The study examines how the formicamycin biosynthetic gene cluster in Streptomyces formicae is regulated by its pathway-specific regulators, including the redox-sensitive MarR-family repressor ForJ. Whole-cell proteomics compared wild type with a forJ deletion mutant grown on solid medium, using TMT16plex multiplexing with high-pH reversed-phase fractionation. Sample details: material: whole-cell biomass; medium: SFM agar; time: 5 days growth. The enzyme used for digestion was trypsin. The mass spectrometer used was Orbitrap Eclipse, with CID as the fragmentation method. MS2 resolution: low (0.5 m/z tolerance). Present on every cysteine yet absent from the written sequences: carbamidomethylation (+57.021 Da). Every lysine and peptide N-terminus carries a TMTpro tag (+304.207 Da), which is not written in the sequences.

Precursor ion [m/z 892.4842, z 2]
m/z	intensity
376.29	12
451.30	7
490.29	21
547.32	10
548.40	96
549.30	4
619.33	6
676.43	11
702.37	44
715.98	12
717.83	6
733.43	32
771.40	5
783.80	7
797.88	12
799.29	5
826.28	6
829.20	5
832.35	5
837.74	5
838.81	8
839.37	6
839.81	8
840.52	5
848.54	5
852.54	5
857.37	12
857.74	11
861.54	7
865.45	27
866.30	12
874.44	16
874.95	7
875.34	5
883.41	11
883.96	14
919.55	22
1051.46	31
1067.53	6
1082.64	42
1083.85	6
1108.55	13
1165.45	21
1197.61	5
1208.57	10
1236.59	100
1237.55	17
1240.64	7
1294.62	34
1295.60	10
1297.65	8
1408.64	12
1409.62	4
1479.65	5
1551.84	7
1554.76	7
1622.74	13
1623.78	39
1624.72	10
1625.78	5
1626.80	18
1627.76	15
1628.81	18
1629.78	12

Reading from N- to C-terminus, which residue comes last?
Lysine, i.e. K.

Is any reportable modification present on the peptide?
No modifications to list.

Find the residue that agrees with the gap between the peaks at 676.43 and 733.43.
A gap of 57.00 fits glycine (G), residue mass 57.02.

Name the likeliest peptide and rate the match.
#1 ANPDYWGGAPK	secure

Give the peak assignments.
y1 451.30
y2 548.40
y3 619.33
y4 676.43
y5 733.43
y6 919.55
y7 1082.64
y8 1197.61
y9 1294.62
y10 1408.64
b1 376.29
b2 490.29
b4 702.37
b5 865.45
b6 1051.46
b7 1108.55
b8 1165.45
b9 1236.59
b5-NH3 848.54
a9 1208.57
prec-H2O^2+ 883.41
y2 iso1 549.30
b5 iso1 866.30
b9 iso1 1237.55
y9 iso1 1295.60
y10 iso1 1409.62